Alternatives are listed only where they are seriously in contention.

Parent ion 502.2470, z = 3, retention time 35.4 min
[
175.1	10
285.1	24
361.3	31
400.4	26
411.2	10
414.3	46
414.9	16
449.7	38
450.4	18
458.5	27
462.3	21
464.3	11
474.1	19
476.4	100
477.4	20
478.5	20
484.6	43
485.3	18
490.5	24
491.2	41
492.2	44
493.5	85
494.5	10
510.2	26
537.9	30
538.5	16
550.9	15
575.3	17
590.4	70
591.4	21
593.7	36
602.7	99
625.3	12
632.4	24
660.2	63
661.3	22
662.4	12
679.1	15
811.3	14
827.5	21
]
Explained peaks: 462.3 y4+; 590.4 y6+ +GA; 474.1 y9++ +REA; 537.9 y10++ +Q; 602.7 y11++ +E; 660.2 y12++ +D; 458.5 b7++; 591.4 y6+ M+1
Peptide call: WDEQREAGAFPAK
ID confidence: confident
Molecular formula: C67H97N19O21; Mass error: +5.7 ppm; Explained intensity: 29%; Order not fixed by the main ion series: R5-A7, G8-A9, F10-K13

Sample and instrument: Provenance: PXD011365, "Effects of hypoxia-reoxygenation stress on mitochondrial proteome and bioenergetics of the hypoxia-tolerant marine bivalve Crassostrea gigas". organism=Magallana gigas. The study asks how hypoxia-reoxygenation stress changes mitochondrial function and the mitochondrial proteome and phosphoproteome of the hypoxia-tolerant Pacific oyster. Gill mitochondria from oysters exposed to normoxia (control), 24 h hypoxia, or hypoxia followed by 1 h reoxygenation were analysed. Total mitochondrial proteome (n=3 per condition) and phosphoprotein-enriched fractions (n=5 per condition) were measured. Sample conditions: material: gill mitochondria. Enzymatic digestion was performed using trypsin. The technique used to fragment the peptides was CID. Expect fragment mass errors of up to 0.5 m/z.